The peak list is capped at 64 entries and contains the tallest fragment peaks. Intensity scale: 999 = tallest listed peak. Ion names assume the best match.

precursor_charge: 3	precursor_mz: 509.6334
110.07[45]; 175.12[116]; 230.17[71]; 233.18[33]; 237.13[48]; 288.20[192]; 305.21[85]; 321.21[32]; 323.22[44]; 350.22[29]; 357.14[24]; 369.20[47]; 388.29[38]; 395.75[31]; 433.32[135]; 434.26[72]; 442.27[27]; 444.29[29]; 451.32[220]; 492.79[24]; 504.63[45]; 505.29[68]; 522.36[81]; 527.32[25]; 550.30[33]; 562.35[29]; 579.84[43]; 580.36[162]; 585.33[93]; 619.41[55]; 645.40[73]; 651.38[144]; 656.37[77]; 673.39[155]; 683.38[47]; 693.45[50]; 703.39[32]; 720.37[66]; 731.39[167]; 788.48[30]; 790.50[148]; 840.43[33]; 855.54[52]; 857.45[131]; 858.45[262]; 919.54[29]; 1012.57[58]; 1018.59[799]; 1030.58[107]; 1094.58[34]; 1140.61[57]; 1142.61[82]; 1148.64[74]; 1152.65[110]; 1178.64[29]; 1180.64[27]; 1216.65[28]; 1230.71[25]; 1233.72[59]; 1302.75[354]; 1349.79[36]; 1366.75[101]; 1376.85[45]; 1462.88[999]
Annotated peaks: y1 = 451.32, y2 = 580.36, y3 = 693.45, y4 = 790.50, y4²⁺ = 395.75, y5 = 919.54, b3²⁺ = 369.20, y2-H2O = 562.35, b3-CH4SO = 673.39, b3-NH3 = 720.37, b6-CH4SO = 1012.57, a1 = 433.32, intact tag = 305.21
Leading candidate: [TMTpro]-RM[Oxidation]EPLEK[TMTpro] (prob. 0.90)
Modified residues: a TMTpro tag on the N-terminus, oxidation on M2 and a TMTpro tag on K7; Calculated mass: 1525.8783 Da; Intensity explained: 19%; Cleavages seen: 5 of 6; Source protein: Dysferlin (Dysf, Q9ESD7); Protein positions: 1107-1113; Precursor neutral mass: 1525.878 Da

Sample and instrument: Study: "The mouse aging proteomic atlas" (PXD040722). Sampled organism(s): Mus musculus. Conditions of this sample: strain: C57BL/6J; genotype: wild type; mixed in run: ages 6, 15, 24 and 30 months. The digestion used trypsin. MS instrument: Orbitrap Fusion Lumos.